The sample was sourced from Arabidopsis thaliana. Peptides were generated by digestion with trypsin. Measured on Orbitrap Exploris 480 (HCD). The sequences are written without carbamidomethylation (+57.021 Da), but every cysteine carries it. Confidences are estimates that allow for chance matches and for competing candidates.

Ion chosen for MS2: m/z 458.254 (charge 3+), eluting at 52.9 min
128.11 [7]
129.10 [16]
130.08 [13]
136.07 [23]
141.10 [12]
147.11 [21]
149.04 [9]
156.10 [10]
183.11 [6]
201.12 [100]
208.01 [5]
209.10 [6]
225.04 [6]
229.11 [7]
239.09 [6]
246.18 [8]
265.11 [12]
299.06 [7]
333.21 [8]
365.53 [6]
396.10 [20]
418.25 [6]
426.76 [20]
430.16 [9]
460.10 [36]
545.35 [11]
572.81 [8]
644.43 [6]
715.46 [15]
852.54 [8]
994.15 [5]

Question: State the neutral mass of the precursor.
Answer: 1371.740 Da, obtained as 3 × (m/z − 1.00728).

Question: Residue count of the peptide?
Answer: 12 amino acid residues.

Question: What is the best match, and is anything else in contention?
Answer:
1) DIYEHAVVLSVK 99%

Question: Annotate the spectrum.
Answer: 129.10 y1-H2O, 130.08 y1-NH3, 136.07 immonium Y, 147.11 y1, 201.12 a2, 209.10 int. HA, 229.11 b2, 246.18 y2, 333.21 y3, 418.25 y8-NH3 2+, 426.76 y8 2+, 545.35 y5, 572.81 y10 2+, 644.43 y6, 715.46 y7

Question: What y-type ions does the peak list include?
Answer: y1, y2, y3, y5, y6, y7, y8 and y10.

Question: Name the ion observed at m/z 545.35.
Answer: The signal at m/z 545.35 corresponds to y5, namely the last 5 residues (VLSVK), charge 1+.

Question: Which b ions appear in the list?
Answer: b2.

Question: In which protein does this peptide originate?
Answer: 26S proteasome non-ATPase regulatory subunit 8 homolog A (RPN12A, Q9SGW3), residues 63 to 74; it is shared, with other genes numbering 1.